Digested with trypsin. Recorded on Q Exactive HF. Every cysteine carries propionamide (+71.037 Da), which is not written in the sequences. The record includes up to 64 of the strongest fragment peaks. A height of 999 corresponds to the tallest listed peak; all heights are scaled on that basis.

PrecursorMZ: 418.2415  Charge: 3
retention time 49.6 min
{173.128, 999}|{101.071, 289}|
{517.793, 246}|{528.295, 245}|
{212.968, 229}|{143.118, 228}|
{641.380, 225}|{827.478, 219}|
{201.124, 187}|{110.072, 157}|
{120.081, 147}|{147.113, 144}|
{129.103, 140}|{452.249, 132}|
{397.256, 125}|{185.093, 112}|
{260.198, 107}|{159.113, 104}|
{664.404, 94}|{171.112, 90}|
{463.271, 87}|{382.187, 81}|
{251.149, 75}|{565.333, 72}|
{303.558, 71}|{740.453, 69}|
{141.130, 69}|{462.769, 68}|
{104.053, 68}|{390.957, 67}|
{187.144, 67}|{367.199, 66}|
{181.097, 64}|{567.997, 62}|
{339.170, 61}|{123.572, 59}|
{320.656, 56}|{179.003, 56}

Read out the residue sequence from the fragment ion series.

The precursor is at m/z 418.2415, its charge is 3+, and its neutral mass is 1251.703 Da.

The y ions, taken from the C-terminus, build up from water plus a proton (19.018):
y1 147.113: +128.095 = K
y2 260.198: +113.085 = L/I
y3 397.256: +137.058 = H
y4 528.295: +131.039 = M
y5 641.380: +113.085 = L/I
y6 740.453: +99.073 = V
y7 827.478: +87.025 = S
End of the y ladder to MH+: 425.23 = a stretch of undetermined residues

The steps fix <gap 425.23>SVLMHLK, where a mass stands for residues that they leave open. Leu and Ile weigh the same, so both are written L.

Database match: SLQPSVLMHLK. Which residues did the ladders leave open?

SLQP accounts for the 425.23 gap (calc. 425.227).
The peptide's calculated mass is 1251.701 Da.

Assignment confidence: very strong
Assignments:
101.071: immonium Q
104.053: immonium M
110.072: immonium H
129.103: y(1)-H2O
147.113: y(1)
173.128: a(2)
185.093: int PS
201.124: b(2)
251.149: int HL
260.198: y(2)
397.256: y(3)
462.769: y(8)++
517.793: y(9)-H2O++
528.295: y(4)
641.380: y(5)
740.453: y(6)
827.478: y(7)